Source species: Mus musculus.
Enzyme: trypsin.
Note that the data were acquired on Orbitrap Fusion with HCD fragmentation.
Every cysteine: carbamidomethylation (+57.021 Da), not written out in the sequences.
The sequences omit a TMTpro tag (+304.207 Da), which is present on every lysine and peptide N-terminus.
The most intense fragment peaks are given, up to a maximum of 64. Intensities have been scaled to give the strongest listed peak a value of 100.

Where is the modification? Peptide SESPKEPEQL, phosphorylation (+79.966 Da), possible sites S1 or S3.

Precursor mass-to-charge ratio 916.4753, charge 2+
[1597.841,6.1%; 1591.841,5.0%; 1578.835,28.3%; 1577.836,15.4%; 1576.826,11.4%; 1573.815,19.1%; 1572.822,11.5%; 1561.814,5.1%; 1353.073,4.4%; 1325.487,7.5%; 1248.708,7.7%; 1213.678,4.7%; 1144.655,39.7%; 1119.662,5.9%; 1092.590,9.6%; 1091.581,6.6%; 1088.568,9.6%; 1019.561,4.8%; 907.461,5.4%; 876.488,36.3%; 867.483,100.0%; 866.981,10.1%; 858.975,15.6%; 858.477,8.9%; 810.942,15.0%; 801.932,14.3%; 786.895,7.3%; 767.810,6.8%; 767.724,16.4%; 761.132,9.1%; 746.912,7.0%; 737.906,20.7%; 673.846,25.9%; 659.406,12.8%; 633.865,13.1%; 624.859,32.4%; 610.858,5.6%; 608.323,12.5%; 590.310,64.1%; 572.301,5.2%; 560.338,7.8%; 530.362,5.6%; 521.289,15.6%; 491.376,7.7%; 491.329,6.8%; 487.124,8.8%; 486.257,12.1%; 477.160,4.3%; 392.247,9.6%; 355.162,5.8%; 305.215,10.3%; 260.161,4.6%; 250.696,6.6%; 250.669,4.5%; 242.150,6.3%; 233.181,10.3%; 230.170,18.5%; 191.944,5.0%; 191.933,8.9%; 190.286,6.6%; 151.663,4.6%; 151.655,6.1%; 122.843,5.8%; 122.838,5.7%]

SES[Phospho]PKEPEQL, with S3 as the site. Supporting ion data: b1 at 392.247 and b2 at 521.289. Fit: S3, not S1.

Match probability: 99%
Fragment assignments:
y2	260.16
y4	486.26
y7	1144.66
b1	392.25
b2	521.29
b6^2	673.85
b8^2	786.90
y2-H2O	242.15
y8-H3PO4	1213.68
b3-H3PO4	590.31
b5-H3PO4	1119.66
b5-H3PO4^2	560.34
b6-H3PO4	1248.71
b6-H3PO4^2	624.86
b8-H3PO4^2	737.91
b9-H3PO4^2	801.93
precursor-H3PO4^2	867.48
precursor-H2O^2	907.46
int(PEQ)	355.16
int(PK)	530.36
int(PKE)	659.41
whole tag	305.22